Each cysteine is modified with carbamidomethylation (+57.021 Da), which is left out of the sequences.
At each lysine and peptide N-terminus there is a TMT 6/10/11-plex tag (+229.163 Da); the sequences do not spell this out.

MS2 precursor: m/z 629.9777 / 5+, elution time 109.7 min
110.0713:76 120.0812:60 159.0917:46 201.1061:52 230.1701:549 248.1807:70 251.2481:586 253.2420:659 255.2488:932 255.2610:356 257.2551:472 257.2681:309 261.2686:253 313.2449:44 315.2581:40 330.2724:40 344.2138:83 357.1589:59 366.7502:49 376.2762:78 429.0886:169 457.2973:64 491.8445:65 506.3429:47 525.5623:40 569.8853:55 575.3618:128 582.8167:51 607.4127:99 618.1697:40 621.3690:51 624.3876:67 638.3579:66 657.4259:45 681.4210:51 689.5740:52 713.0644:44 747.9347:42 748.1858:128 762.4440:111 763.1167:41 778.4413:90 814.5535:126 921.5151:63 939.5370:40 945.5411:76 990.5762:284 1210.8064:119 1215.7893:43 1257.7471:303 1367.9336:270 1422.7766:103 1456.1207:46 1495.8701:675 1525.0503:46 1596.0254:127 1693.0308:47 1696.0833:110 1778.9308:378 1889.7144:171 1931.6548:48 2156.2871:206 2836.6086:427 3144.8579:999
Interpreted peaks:
imm F 120.0812
intact tag 230.1701
b1 344.2138
y4^2+ 366.7502
y1 376.2762
b2 457.2973
b9^3+ 575.3618
b10^3+ 624.3876
y9^2+ 638.3579
b14^3+ 762.4440
b3 814.5535
y6 990.5762
b6 1367.9336
y10 1422.7766
b8 1596.0254
y13 1778.9308
b13 2156.2871
Candidate peptides:
1. NLKPVKPMQFLGDEETVRK, near certain
Mods: only the fixed ones; Chemical formula: C131[13C]16H245N31[15N]4O37S; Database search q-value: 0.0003; From protein: Phosphoglycerate mutase (A0A3Q2CZN2); Neutral mass: 3144.852 Da

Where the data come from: The specimen is from Cyprinodon variegatus. Recorded for this sample: run type: fraction series; material: liver; sex: male; TMT mix: 5 ethinyl estradiol 100 ng/L pools and 5 solvent control (DMSO) pools; time: 7 days exposure. Proteins were digested with trypsin. Mass spectrometer used: LTQ Orbitrap Elite.